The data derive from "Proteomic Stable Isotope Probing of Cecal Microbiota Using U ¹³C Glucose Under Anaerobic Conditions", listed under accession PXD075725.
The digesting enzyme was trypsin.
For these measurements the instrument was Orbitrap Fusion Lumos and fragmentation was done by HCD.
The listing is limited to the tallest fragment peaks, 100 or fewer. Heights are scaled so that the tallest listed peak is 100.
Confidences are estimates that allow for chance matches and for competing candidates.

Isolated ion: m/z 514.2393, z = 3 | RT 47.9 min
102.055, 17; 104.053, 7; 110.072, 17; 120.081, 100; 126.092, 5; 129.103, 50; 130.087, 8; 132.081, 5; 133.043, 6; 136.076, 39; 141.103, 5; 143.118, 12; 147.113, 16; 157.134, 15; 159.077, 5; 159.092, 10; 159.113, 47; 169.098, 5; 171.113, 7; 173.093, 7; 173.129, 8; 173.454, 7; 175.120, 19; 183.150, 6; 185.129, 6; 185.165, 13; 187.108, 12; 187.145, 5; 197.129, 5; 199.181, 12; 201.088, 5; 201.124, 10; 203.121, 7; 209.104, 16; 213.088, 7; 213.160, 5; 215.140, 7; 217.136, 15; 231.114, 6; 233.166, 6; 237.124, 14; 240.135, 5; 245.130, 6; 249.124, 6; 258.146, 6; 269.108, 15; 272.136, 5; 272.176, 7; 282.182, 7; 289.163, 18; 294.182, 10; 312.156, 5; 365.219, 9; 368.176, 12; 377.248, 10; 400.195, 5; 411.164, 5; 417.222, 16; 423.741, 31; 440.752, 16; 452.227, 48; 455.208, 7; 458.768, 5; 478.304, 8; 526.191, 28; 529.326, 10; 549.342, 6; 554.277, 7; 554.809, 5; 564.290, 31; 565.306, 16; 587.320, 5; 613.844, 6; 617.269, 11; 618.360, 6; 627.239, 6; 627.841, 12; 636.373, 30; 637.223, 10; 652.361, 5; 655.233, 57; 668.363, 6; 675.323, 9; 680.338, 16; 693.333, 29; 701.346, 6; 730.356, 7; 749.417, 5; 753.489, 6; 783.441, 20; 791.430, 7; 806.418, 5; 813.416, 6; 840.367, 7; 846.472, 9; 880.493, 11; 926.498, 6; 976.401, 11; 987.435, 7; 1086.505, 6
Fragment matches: 175.120 -> y1 +R, 289.163 -> y2 +N, 452.227 -> y3 +Y, 565.306 -> y4 +L, 680.338 -> y5 +D, 840.367 -> y6 +C[Carbamidomethyl], 987.435 -> y7 +F, 1086.505 -> y8 +V, 187.108 -> b2 +SV, 455.208 -> b4 +MH, 554.277 -> b5 +V, 701.346 -> b6 +F, 976.401 -> b8 +C[Carbamidomethyl]D, 272.136 -> y2-NH3, 169.098 -> b2-H2O, 159.113 -> a2, 368.176 -> int(VMH), 104.053 -> M immonium, 110.072 -> H immonium, 120.081 -> F immonium, 133.043 -> C(cam) immonium, 136.076 -> Y immonium
Assignment: SVMHVFC[Carbamidomethyl]DLYNR
Match probability: 99%
PTMs: carbamidomethylation on C7; Theoretical neutral mass: 1539.6963 Da; Bond coverage: 9 of 11